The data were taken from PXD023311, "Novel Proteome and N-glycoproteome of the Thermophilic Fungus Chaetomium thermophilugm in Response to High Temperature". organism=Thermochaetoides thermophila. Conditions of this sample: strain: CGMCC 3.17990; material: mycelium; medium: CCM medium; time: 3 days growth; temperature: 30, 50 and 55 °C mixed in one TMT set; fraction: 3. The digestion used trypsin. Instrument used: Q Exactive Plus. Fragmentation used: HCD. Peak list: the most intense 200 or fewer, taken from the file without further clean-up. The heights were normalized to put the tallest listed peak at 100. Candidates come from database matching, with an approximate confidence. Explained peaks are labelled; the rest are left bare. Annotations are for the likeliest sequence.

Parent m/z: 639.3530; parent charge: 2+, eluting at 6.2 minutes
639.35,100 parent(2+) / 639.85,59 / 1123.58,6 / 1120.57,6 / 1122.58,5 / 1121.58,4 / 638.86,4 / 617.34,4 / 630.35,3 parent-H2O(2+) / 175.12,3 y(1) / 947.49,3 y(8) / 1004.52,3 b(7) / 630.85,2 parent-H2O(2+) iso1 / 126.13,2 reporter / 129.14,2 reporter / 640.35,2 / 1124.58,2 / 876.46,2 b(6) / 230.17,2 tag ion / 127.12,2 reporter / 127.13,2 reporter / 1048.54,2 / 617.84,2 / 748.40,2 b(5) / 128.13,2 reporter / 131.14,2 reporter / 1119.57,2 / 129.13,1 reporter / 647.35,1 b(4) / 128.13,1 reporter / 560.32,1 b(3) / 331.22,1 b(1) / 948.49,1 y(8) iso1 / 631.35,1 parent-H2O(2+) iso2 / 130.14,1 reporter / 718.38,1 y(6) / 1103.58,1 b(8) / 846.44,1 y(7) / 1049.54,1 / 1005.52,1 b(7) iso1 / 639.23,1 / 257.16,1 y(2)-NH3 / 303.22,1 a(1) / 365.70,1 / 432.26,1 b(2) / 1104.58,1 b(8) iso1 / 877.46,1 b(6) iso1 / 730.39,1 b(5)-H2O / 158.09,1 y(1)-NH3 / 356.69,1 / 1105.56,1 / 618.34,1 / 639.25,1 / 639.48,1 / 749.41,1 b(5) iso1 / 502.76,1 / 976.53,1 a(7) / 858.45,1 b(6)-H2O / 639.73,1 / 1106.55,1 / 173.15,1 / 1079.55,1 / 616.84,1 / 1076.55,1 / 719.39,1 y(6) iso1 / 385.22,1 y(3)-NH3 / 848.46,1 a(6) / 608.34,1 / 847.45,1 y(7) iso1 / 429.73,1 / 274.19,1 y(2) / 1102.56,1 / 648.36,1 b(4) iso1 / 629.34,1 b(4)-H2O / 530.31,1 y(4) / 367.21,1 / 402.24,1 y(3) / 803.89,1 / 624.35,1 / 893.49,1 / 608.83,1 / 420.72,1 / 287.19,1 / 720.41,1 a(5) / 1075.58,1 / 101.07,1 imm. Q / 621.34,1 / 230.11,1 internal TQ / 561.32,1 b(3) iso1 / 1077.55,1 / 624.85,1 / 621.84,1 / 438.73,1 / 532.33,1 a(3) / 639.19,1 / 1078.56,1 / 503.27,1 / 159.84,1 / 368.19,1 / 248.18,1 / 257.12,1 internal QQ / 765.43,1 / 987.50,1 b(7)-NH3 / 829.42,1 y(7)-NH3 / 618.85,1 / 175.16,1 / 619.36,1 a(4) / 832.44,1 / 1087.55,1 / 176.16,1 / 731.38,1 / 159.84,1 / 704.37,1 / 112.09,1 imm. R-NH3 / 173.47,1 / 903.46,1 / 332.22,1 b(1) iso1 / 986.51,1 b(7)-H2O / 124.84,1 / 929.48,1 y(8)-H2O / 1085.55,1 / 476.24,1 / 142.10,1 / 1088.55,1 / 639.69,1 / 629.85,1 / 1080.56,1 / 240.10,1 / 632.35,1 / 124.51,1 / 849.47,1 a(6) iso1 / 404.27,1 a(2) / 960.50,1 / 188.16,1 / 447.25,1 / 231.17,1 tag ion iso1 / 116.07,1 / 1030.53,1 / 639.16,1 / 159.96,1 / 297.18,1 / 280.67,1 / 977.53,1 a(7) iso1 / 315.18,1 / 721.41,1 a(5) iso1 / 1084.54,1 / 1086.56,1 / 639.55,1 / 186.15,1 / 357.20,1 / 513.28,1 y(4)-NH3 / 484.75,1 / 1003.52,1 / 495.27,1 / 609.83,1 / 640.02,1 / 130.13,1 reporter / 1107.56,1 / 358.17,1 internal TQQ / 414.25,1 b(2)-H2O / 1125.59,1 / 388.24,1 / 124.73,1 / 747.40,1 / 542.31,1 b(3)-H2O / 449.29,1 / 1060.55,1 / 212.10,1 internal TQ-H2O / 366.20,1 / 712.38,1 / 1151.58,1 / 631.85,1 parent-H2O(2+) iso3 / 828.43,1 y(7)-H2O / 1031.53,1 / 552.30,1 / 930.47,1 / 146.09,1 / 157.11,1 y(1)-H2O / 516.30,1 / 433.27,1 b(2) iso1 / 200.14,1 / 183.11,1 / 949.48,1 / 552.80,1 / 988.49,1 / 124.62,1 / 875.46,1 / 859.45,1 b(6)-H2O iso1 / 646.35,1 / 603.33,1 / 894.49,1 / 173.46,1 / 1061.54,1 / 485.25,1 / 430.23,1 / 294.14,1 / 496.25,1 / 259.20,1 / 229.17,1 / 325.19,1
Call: (tmt)-TTQSTQQVR [very high]
Modifications: a TMT 6/10/11-plex tag on the N-terminus
Error: -1.9 ppm
Explained intensity: 57%
Bonds covered: 8 of 8
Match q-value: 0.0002
Precursor neutral mass: 1276.691 Da
Order not shown by the fragments: none